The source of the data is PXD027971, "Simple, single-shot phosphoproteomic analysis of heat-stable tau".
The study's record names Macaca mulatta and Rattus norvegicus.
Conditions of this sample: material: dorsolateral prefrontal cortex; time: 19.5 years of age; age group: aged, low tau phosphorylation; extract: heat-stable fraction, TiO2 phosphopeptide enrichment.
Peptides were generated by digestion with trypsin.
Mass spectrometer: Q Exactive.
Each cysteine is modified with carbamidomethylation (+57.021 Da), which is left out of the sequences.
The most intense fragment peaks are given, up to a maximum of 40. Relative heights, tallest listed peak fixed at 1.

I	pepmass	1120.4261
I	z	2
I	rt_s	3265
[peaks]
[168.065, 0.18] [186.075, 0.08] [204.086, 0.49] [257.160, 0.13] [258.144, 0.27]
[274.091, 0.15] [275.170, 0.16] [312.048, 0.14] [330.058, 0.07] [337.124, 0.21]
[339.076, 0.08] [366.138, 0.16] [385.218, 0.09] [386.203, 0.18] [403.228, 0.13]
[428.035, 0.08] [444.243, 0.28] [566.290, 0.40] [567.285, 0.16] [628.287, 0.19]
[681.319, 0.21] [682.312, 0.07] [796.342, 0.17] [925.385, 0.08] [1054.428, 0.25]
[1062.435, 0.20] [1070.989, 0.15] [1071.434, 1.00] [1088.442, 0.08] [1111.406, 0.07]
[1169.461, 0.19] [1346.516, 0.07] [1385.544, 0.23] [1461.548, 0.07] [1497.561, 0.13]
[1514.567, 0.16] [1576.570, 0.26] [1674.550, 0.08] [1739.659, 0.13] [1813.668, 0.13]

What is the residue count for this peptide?
Residues: 18.

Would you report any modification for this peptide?
Yes. Reportable: phosphorylation on S5.

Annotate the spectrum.
  275.170 y_2
  403.228 y_3
  566.290 y_4
  681.319 y_5
  796.342 y_6
  925.385 y_7
  1054.428 y_8
  1169.461 y_9
  1514.567 y_12
  444.243 b_4
  1674.550 b_14
  257.160 y_2-H2O
  258.144 y_2-NH3
  385.218 y_3-H2O
  386.203 y_3-NH3
  628.287 b_6-H3PO4
  1088.442 b_10-H3PO4
  1346.516 b_12-H3PO4
  1461.548 b_13-H3PO4
  1576.570 b_14-H3PO4
  1071.434 precursor-H3PO4^2+
  1111.406 precursor-H2O^2+

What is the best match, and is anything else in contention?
{"KSLDS(ph)DESEDEEDDYQQK": 0.95}

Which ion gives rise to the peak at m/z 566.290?
The ion y_4 gives the peak at m/z 566.290; it corresponds to the last 4 residues (YQQK), charge 1+.

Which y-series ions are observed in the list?
y2, y3, y4, y5, y6, y7, y8, y9 and y12.

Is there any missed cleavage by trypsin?
Yes, 1; the enzyme did not cut after K1.